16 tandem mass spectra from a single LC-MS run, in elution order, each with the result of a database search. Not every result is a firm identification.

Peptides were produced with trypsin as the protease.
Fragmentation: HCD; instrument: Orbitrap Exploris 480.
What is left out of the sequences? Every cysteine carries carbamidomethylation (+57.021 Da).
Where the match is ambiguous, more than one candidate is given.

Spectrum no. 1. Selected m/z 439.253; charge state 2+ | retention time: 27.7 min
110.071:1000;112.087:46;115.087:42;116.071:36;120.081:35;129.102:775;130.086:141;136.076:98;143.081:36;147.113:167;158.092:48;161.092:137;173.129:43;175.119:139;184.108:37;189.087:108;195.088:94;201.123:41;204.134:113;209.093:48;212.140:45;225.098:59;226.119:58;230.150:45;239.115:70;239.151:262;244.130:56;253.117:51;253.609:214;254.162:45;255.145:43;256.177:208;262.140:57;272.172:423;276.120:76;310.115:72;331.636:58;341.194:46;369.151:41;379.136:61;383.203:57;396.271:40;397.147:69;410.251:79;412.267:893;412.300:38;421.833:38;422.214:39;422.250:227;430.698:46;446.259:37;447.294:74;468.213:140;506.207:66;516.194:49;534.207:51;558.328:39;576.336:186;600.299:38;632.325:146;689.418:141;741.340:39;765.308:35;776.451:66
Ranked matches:
- TSIEATKK (fairly confident, 90%)
Theoretical neutral mass: 876.4916 Da
What each peak is:
129.102,y1-H2O
130.086,y1-NH3
147.113,y1
161.092,a2
189.087,b2
447.294,y4
558.328,y5-H2O
576.336,y5
689.418,y6
776.451,y7

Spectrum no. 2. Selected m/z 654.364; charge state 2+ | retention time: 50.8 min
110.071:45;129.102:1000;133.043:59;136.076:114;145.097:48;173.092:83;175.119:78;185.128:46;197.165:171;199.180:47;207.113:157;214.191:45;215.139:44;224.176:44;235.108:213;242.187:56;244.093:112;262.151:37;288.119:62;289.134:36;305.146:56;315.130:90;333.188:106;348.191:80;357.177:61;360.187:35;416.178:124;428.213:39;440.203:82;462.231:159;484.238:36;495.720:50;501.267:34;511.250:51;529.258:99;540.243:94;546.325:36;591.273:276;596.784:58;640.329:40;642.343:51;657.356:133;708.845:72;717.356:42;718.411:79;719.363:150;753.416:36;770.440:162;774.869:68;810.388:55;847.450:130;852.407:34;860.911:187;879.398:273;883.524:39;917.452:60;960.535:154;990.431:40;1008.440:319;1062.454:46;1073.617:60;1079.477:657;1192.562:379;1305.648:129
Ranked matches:
- AYLLESEINKK (fairly confident, 90%)
Theoretical neutral mass: 1306.7133 Da
What each peak is:
129.102,y1-H2O
136.076,imm(Y)
207.113,a2
235.108,b2
348.191,b3
718.411,y6
847.450,y7
960.535,y8
1073.617,y9
Likely co-fragmented peptide: KITADQLLAECKEEASR (3+, m/z 654.67): y1 175.119, b2 242.187, y2 262.151, y3 333.188, y4 462.231, y5 591.273, b6 657.356, y6 719.363, b7 770.440, y7 879.398, b8 883.524, y8 1008.440, y9 1079.477, y10 1192.562, y11 1305.648

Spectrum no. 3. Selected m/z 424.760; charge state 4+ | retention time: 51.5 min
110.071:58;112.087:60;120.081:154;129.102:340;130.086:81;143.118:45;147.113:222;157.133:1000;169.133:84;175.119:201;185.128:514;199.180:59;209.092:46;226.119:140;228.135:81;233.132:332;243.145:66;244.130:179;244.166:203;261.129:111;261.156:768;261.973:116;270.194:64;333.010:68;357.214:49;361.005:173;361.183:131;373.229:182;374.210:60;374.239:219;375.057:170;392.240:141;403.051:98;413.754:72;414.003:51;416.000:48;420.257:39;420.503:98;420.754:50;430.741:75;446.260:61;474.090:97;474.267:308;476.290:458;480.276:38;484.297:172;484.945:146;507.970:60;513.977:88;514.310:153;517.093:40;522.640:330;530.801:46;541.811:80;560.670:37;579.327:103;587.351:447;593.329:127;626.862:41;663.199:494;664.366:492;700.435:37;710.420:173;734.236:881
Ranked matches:
- LLRRPTVDMIGLRR (fairly confident, 90%)
Theoretical neutral mass: 1695.0090 Da
What each peak is:
112.087,imm(R-NH3)
175.119,y1
199.180,a2
270.194,b4 2+
373.229,y6 2+
420.257,parent-H2O 4+
420.503,parent-NH3 4+
420.754,parent-NH3 4+ 13C
430.741,y7 2+
476.290,b8 2+
480.276,y8 2+
484.297,y4-NH3
507.970,b13 3+
530.801,y9 2+
541.811,b9 2+
579.327,y10 2+
626.862,b11 2+
Likely co-fragmented peptide: M(ox)IIIGER (2+, m/z 424.24): y3 361.183, b3 374.210, y4 474.267, y5 587.351, y6 700.435

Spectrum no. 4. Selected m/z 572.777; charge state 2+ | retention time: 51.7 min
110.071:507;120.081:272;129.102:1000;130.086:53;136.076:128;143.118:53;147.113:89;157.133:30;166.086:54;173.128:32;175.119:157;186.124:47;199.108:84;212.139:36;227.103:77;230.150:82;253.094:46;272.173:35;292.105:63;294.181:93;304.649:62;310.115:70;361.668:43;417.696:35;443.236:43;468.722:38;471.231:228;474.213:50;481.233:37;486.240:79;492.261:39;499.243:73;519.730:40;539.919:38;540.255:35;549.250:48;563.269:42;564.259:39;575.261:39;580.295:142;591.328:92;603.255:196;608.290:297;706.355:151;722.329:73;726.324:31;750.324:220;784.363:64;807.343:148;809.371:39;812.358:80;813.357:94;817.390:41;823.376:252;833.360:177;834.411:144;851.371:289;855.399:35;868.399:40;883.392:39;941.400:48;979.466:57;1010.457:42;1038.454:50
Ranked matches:
- AMRDEFTKF (confident, 99%)
Theoretical neutral mass: 1143.5383 Da
What each peak is:
120.081,imm(F)
166.086,y1
294.181,y2
474.213,b4
481.233,b8-H2O 2+
564.259,parent-NH3 2+
575.261,a5
603.255,b5
722.329,a6
750.324,b6
823.376,a7
833.360,b7-H2O
851.371,b7
979.466,b8

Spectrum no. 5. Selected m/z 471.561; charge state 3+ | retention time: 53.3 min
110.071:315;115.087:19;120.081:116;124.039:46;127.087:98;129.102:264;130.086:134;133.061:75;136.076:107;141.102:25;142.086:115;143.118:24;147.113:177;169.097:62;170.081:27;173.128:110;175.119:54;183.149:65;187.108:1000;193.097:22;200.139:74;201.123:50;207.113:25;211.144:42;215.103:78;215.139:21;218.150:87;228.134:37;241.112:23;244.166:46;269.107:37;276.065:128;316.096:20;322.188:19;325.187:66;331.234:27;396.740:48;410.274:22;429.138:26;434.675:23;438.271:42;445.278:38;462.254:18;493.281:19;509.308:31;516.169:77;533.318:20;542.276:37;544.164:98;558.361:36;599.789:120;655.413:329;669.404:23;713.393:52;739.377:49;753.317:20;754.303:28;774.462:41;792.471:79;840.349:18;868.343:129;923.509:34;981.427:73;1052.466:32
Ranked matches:
- DVDCMHPLNLAK (confident, 99%)
Theoretical neutral mass: 1411.6588 Da
What each peak is:
110.071,imm(H)
129.102,y1-H2O
130.086,y1-NH3
147.113,y1
183.149,PL-CO internal
187.108,a2
200.139,y2-H2O
201.123,y2-NH3
211.144,PL internal
215.103,b2
218.150,y2
228.134,LN internal
241.112,MH-CO internal
269.107,MH internal
276.065,DC internal
325.187,PLN internal
331.234,y3
396.740,y7 2+
429.138,CMH internal
438.271,PLNL internal
445.278,y4
509.308,PLNLA internal
542.276,y9 2+
544.164,DCMH internal
558.361,y5
599.789,y10 2+
655.413,y6
792.471,y7
923.509,y8

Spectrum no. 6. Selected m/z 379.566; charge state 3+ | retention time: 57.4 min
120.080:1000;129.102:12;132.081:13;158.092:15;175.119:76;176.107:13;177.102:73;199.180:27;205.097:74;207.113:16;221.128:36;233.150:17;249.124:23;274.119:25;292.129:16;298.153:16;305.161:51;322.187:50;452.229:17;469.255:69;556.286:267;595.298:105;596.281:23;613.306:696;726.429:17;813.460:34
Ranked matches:
- IIPSLFYKR (fairly confident, 90%)
Theoretical neutral mass: 1135.6754 Da
What each peak is:
120.080,imm(F)
158.092,y1-NH3
175.119,y1
199.180,a2
726.429,y5
813.460,y6

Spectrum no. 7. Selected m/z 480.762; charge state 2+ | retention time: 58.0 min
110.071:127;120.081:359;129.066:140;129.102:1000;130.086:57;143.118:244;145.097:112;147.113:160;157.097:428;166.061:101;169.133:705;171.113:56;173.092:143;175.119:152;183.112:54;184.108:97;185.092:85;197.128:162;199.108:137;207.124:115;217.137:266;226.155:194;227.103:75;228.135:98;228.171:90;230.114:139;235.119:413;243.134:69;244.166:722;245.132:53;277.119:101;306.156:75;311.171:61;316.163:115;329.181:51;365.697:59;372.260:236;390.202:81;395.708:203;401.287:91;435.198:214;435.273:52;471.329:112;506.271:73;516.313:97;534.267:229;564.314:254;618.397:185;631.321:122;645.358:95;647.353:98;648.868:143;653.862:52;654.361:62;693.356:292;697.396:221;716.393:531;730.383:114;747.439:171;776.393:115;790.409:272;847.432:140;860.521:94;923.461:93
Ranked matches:
- LMAEDILR (fairly confident, 90%)
Theoretical neutral mass: 959.5110 Da
What each peak is:
175.119,y1
217.137,a2
245.132,b2
401.287,y3
516.313,y4
645.358,y5
716.393,y6
847.432,y7
Likely co-fragmented peptide: VGATPVPHAEVLEFVKPK (4+, m/z 480.28): y1 147.113, b2 157.097, b3 228.135, y2 244.166, b4 329.181, y3 372.260, y4 471.329, y5 618.397, y6 747.439, y7 860.521

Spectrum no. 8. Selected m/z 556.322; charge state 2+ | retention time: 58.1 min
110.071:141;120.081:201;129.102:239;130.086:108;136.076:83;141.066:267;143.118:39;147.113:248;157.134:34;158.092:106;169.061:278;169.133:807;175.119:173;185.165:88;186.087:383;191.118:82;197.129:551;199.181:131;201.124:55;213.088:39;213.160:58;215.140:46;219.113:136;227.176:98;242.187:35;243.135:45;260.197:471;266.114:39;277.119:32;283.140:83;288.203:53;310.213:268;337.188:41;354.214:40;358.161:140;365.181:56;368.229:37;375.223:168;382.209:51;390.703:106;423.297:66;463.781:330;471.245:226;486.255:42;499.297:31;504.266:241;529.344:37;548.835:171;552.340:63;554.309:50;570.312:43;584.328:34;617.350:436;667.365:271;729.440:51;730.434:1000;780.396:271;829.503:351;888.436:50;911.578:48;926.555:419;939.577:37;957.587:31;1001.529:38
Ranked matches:
- ANPVIIEDLK (confident, 99%)
Theoretical neutral mass: 1110.6285 Da
What each peak is:
129.102,y1-H2O
130.086,y1-NH3
147.113,y1
158.092,a2
169.061,b2-NH3
169.133,PV-CO internal
185.165,VI-CO internal
186.087,b2
197.129,PV internal
199.181,II-CO internal
213.160,VI internal
215.140,IE-CO internal
227.176,II internal
242.187,y2-H2O
243.135,IE internal
260.197,y2
266.114,b3-NH3
283.140,b3
310.213,PVI internal
354.214,a4
358.161,IED internal
365.181,b4-NH3
375.223,y3
382.209,b4
423.297,PVII internal
463.781,y8 2+
471.245,IIED internal
486.255,y4-H2O
504.266,y4
552.340,PVIIE internal
617.350,y5
667.365,PVIIED internal
730.434,y6
829.503,y7
926.555,y8

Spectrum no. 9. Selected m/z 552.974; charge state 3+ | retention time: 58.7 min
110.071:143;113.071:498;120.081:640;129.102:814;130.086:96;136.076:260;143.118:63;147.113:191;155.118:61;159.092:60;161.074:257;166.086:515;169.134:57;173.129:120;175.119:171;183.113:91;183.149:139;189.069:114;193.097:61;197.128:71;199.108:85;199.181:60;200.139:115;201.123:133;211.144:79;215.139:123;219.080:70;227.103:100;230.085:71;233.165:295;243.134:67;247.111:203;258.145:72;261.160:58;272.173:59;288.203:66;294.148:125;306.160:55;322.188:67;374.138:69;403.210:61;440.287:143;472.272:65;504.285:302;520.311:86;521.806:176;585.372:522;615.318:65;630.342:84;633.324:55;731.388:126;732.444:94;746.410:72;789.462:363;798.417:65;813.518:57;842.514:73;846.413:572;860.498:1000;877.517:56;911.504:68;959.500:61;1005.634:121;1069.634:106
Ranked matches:
- GMEAAKPILLEPIM(ox)K (fairly confident, 90%)
Theoretical neutral mass: 1655.8990 Da
What each peak is:
129.102,y1-H2O
130.086,y1-NH3
147.113,y1
161.074,a2
189.069,b2
294.148,y2
440.287,y4-CH4SO
504.285,y4
615.318,y5-H2O
633.324,y5
746.410,y6
798.417,b8
911.504,b9
1005.634,y9-CH4SO
1069.634,y9
Likely co-fragmented peptide: VM(ox)AGFPVTIR (2+, m/z 553.81): y1 175.119, b2 247.111, y2 288.203, y5 585.372, y6 732.444, y7 789.462, y8 860.498

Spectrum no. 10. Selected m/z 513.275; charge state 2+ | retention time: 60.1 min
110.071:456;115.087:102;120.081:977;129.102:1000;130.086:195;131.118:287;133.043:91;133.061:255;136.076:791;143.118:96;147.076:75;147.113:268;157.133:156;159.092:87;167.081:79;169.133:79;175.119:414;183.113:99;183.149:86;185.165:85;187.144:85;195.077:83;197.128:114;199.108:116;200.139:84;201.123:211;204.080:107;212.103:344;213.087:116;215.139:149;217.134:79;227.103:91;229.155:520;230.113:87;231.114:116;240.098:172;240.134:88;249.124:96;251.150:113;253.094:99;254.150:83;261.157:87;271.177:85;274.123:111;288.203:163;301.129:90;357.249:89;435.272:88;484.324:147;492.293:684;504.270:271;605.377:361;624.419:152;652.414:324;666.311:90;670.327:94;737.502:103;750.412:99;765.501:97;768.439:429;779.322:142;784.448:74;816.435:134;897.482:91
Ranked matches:
- QEYLGFIR (confident, 99%)
Theoretical neutral mass: 1024.5342 Da
What each peak is:
120.081,imm(F)
136.076,imm(Y)
175.119,y1
230.113,a2
240.098,b2-H2O
271.177,y2-NH3
288.203,y2
435.272,y3
492.293,y4
504.270,parent-H2O 2+
605.377,y5
768.439,y6
897.482,y7

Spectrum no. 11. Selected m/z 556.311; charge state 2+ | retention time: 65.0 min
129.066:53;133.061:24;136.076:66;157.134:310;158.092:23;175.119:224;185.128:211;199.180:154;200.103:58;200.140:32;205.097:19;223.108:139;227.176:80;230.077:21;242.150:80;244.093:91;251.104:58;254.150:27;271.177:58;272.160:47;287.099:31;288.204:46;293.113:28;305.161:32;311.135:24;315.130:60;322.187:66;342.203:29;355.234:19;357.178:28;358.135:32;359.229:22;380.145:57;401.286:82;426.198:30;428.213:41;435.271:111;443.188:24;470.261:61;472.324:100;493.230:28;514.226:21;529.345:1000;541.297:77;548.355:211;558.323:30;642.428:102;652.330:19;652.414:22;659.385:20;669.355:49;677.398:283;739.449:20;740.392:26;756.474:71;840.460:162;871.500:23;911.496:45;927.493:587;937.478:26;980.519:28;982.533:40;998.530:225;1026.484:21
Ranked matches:
- LASYEILFR (confident, 99%)
Theoretical neutral mass: 1110.6073 Da
What each peak is:
136.076,imm(Y)
157.134,a2
158.092,y1-NH3
175.119,y1
185.128,b2
223.108,SY-CO internal
251.104,SY internal
254.150,b3-H2O
272.160,b3
293.113,YE internal
305.161,y2-NH3
322.187,y2
380.145,SYE internal
435.271,y3
493.230,SYEI internal
548.355,y4
659.385,y5-H2O
677.398,y5
840.460,y6
927.493,y7
980.519,y8-H2O
998.530,y8
Likely co-fragmented peptide: LLDQAQAGDNIGALLR (3+, m/z 556.64): b2 227.176, y2 288.204, b3 342.203, y3 401.286, b4 470.261, y4 472.324, y5 529.345, b5 541.297, y6 642.428, b6 669.355, b7 740.392, y7 756.474, y8 871.500, b10 1026.484

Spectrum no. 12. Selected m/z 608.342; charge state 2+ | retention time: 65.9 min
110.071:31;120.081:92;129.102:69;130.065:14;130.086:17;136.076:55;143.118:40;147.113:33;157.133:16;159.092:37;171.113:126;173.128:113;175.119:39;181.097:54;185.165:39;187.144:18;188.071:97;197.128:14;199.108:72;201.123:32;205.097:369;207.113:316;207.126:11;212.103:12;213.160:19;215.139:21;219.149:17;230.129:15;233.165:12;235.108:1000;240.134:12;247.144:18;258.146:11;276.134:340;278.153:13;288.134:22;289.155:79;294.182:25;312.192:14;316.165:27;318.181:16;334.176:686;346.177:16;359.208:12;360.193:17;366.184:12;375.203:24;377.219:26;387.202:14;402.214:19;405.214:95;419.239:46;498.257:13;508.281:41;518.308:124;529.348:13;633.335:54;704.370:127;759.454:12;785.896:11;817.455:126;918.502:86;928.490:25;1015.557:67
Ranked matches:
- SLPTIADVPFR (confident, 99%)
Theoretical neutral mass: 1214.6659 Da
What each peak is:
120.081,imm(F)
173.128,a2
175.119,y1
201.123,b2
402.214,y3-NH3
419.239,y3
508.281,y9 2+
518.308,y4
633.335,y5
704.370,y6
817.455,y7
918.502,y8
1015.557,y9

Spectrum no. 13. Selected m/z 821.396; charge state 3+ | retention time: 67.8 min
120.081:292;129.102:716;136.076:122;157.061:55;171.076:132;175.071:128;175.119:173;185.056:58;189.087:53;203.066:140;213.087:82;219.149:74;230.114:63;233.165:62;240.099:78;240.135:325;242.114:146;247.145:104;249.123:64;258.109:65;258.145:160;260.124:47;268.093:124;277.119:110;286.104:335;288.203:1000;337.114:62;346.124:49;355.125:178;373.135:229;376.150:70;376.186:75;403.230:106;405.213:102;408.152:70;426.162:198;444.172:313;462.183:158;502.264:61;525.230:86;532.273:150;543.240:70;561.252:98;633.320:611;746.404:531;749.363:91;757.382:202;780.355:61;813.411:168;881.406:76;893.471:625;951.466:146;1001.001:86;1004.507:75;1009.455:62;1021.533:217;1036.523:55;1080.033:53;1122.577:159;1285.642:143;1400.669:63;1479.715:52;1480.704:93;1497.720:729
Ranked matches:
- DSTSAVFEKPDYTQFLTEDIR (confident, 99%)
Theoretical neutral mass: 2461.1649 Da
What each peak is:
120.081,imm(F)
136.076,imm(Y)
171.076,ST-H2O internal
175.071,a2
175.119,y1
185.056,b2-H2O
189.087,ST internal
203.066,b2
213.087,PD internal
219.149,VF-CO internal
230.114,TQ internal
240.135,EK-H2O internal
242.114,TSA-H2O internal
247.145,VF internal
249.123,FE-CO internal
258.145,EK internal
260.124,TSA internal
277.119,FE internal
286.104,b3-H2O
288.203,y2
346.124,TED internal
373.135,b4-H2O
376.150,PDY internal
376.186,VFE internal
403.230,y3
405.213,FEK internal
444.172,b5-H2O
462.183,b5
502.264,y8-H2O 2+
532.273,y4
543.240,b6-H2O
561.252,b6
633.320,y5
746.404,y6
749.363,y12 2+
813.411,y13 2+
893.471,y7
951.466,y15 2+
1001.001,y16 2+
1004.507,y8-NH3
1021.533,y8
1036.523,y17 2+
1080.033,y18 2+
1122.577,y9
1285.642,y10
1400.669,y11
1479.715,y12-H2O
1480.704,y12-NH3
1497.720,y12

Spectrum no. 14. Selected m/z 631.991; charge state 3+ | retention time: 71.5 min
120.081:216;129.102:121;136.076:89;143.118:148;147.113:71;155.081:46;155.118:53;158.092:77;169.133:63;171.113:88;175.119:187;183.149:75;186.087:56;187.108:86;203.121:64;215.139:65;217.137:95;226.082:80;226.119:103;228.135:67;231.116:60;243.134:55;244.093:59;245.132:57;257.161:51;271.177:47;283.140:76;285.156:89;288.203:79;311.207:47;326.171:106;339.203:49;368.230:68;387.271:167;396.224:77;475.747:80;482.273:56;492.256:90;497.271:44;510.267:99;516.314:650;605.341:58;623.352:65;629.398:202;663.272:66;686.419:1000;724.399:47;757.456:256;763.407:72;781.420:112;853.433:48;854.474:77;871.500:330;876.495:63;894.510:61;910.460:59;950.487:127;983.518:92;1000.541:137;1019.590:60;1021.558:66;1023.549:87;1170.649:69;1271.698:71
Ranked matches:
- YAQDGQPLDAFVEVTLK (tentative, 60%)
What each peak is:
120.081,imm(F)
129.102,y1-H2O
136.076,imm(Y)
147.113,y1
663.272,b6
1021.558,y9

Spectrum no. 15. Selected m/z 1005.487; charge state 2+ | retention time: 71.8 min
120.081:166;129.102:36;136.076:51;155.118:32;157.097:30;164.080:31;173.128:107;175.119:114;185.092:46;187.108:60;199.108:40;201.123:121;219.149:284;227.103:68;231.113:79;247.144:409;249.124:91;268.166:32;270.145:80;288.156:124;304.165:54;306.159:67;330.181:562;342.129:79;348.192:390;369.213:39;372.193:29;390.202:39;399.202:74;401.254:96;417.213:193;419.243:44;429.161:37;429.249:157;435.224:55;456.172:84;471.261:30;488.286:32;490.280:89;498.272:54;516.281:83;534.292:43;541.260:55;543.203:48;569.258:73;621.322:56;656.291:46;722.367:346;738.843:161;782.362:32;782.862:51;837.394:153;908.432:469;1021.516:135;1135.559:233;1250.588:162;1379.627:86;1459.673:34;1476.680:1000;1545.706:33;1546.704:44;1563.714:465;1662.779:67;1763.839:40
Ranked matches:
- VFTVSPEDNIADTMALMR (confident, 99%)
Theoretical neutral mass: 2008.9598 Da
What each peak is:
120.081,imm(F)
157.097,SP-CO internal
173.128,TV-CO internal
175.119,y1
185.092,SP internal
187.108,VS internal
199.108,PE-CO internal
201.123,TV internal
219.149,a2
227.103,PE internal
231.113,FT-H2O internal
247.144,b2
249.124,FT internal
270.145,TVS-H2O internal
288.156,TVS internal
306.159,y2
330.181,b3-H2O
342.129,PED internal
348.192,b3
417.213,TMAL internal
419.243,y3
429.161,SPED internal
429.249,b4-H2O
435.224,FTVS internal
456.172,PEDN internal
490.280,y4
516.281,b5-H2O
534.292,b5
569.258,PEDNI internal
621.322,y5
722.367,y6
738.843,y13 2+
782.362,y14 2+
782.862,y14 2+ 13C
837.394,y7
908.432,y8
1021.516,y9
1135.559,y10
1250.588,y11
1379.627,y12
1476.680,y13
1545.706,y14-H2O
1546.704,y14-H2O 13C
1563.714,y14
1662.779,y15
1763.839,y16

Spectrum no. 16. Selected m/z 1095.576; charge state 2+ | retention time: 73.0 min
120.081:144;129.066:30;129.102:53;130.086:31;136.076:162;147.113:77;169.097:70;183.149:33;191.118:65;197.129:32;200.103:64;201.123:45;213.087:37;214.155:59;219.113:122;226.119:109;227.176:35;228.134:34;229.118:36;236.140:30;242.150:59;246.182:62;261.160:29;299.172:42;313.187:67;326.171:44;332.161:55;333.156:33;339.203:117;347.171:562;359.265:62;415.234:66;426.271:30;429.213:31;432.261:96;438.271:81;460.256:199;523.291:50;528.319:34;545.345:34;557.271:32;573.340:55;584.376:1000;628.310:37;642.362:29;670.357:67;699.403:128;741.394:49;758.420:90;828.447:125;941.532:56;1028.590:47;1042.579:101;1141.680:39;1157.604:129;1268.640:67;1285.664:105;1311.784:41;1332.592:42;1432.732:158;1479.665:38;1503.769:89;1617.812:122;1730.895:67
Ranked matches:
- FAQILNAFQDTIEDPQIVK (confident, 99%)
Theoretical neutral mass: 2189.1368 Da
What each peak is:
120.081,imm(F)
129.102,y1-H2O
130.086,y1-NH3
147.113,y1
191.118,a2
200.103,AQ internal
213.087,DP internal
214.155,QI-CO internal
219.113,b2
226.119,PQ internal
227.176,IL internal
228.134,LN internal
242.150,QI internal
246.182,y2
299.172,LNA internal
313.187,AQI internal
333.156,NAF internal
339.203,PQI internal
347.171,b3
359.265,y3
426.271,AQIL internal
432.261,a4
438.271,PQIV internal
460.256,b4
545.345,a5
573.340,b5
584.376,y5
670.357,b6-NH3
699.403,y6
741.394,b7-NH3
758.420,b7
828.447,y7
941.532,y8
1042.579,y9
1157.604,y10
1268.640,y11-NH3
1285.664,y11
1432.732,y12
1503.769,y13
1617.812,y14
1730.895,y15